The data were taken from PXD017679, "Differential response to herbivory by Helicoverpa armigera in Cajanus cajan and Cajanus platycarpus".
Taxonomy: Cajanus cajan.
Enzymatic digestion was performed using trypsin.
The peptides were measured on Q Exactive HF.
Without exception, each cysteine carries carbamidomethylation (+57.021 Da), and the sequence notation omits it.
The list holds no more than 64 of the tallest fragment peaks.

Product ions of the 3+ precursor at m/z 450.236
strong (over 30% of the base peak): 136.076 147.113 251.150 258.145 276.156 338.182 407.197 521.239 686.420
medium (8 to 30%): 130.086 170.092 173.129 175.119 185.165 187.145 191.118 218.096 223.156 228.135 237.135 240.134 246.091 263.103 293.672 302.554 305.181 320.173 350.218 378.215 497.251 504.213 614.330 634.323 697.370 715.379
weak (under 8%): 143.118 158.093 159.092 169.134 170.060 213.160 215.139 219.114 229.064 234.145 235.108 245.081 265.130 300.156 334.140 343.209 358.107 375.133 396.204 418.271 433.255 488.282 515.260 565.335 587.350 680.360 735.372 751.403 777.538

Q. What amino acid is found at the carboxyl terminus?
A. K, that is, lysine.

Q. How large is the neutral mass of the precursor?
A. The value is 1347.686 Da, the product of (m/z − 1.00728) and 3.

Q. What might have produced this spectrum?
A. {"TVHLYTLNMEK": "almost certain, 99%"}

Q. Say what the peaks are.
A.
| m/z | ion |
|---|---|
| 338.18 | b3 |
| 136.08 | Imm-Y |
| 521.24 | y4 |
| 251.15 | int HL |
| 258.15 | y2-H2O |
| 147.11 | y1 |
| 276.16 | y2 |
| 407.20 | y3 |
| 697.37 | b6-H2O |
| 246.09 | int NM |
| 634.32 | y5 |
| 130.09 | y1-NH3 |
| 504.21 | y4-NH3 |
| 715.38 | b6 |
| 228.14 | int LN |
| 223.16 | int HL-CO |
| 320.17 | b3-H2O |
| 173.13 | a2 |
| 237.14 | int VH |
| 218.10 | int NM-CO |
| 614.33 | b5 |
| 350.22 | int VHL |
| 187.15 | int TL-CO |
| 375.13 | int NME |
| 735.37 | y6 |
| 433.26 | b4-H2O |
| 515.26 | int HLYT |
| 215.14 | int TL |